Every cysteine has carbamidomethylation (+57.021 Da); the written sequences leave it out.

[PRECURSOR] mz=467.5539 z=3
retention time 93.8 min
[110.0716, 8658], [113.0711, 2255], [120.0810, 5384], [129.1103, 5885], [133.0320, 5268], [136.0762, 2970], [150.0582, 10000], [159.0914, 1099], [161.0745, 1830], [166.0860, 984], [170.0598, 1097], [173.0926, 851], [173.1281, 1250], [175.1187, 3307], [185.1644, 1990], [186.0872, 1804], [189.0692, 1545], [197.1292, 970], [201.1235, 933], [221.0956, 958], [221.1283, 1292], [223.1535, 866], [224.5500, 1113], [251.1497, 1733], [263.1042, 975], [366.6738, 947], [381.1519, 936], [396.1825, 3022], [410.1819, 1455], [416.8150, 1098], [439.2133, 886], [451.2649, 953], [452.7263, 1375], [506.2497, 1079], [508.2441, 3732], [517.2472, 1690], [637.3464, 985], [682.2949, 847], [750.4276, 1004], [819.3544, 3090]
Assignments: imm. H (110.0716), imm. F (120.0810), y1 (150.0582), a2 (161.0745), b2 (189.0692), y2 (221.0956), LH-CO internal (223.1535), LH internal (251.1497), HQD internal (381.1519), b7 2+ (410.1819), b4 (439.2133), b9-H2O 2+ (508.2441), b9 2+ (517.2472), b6 (682.2949), b7 (819.3544)
Best hit: GMLHQDHITFAM (99%)
Mods: none | Formula: C61H93N17O17S2 | Theoretical neutral mass: 1399.6377 Da | Mass error: +1.6 ppm | Share of listed intensity explained: 49% | Protein match: Cytoplasmic dynein 1 heavy chain 1 (DYNC1H1, Q14204) | Protein positions: 3874-3885 | Protein's organism: Homo sapiens | Specificity: one end was not made by the enzyme

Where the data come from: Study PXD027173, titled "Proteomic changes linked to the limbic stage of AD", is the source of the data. Sample from Homo sapiens. Conditions of this sample: material: brain tissue, entorhinal cortex; clinical group: Alzheimer's disease (Braak stage III-IV); extract: NAS-d3 chemical acetylation, unenriched peptides (global proteome and acetylome). Proteolysis: trypsin. Precursors were fragmented using HCD; instrument: Q Exactive HF.